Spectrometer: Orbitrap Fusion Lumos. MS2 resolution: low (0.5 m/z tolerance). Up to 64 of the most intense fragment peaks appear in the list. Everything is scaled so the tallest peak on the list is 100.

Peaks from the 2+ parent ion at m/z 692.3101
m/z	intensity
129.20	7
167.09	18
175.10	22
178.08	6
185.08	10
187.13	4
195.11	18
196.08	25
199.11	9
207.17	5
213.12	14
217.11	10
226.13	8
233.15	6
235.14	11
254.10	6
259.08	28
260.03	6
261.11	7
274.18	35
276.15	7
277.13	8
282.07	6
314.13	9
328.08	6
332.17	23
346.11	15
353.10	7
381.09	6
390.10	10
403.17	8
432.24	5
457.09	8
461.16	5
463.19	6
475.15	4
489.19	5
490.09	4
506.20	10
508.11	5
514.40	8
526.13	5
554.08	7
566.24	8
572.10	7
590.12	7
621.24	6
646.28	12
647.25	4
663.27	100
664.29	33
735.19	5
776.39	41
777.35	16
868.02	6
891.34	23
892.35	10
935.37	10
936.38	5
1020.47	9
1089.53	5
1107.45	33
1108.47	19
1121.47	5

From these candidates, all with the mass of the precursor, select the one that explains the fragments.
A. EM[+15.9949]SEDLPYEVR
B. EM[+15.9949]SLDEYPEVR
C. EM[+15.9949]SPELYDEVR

A; EM[+15.9949]SEDLPYEVR. Match counts for b and y ions: 12 for A, 9 for B and 9 for C.

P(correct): 99%
Ions assigned: 175.10 (y1); 259.08 (b2-H2O); 274.18 (y2); 277.13 (b2); 332.17 (y5++); 346.11 (b3-H2O); 403.17 (y3); 475.15 (b4-H2O); 566.24 (y4); 590.12 (b5-H2O); 646.28 (y5-NH3); 647.25 (y5-NH3 isotope); 663.27 (y5); 664.29 (y5 isotope); 776.39 (y6); 777.35 (y6 isotope); 891.34 (y7); 892.35 (y7 isotope); 1020.47 (y8); 1089.53 (y9-H2O); 1107.45 (y9); 1108.47 (y9 isotope)